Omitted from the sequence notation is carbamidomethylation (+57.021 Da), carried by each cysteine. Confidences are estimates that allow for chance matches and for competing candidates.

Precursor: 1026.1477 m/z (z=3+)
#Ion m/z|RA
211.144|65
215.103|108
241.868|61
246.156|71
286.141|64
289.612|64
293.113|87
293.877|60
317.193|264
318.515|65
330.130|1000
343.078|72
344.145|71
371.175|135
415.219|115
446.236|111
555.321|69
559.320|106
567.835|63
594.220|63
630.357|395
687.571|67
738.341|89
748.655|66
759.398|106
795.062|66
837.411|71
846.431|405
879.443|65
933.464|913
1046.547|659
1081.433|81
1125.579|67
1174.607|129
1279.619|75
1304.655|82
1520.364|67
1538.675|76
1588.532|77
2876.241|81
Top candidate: VDDLPLCVHMVSDEYEQLSSEALEAAR
Chance of being right: 0.99
Modifications: only the fixed ones; Molecular formula: C130H206N34O48S2; Precursor mass error: +1.5 ppm; Explained intensity: 75%; Bonds covered: 13 of 26; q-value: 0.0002; Order taken from the database: V1-D2, L4-V11, S12-E16, A26-R27
Fragment assignments: 211.144 = internal-LP | 215.103 = b2 | 246.156 = y2 | 293.113 = internal-EY | 317.193 = y3 | 330.130 = b3 | 344.145 = internal-DDL | 371.175 = internal-PLC | 446.236 = y4 | 559.320 = y5 | 630.357 = y6 | 738.341 = internal-PLCVHM | 759.398 = y7 | 846.431 = y8 | 933.464 = y9 | 1046.547 = y10 | 1174.607 = y11 | 1279.619 = b11

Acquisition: The protease here was trypsin. Mass spectrometer: Q Exactive.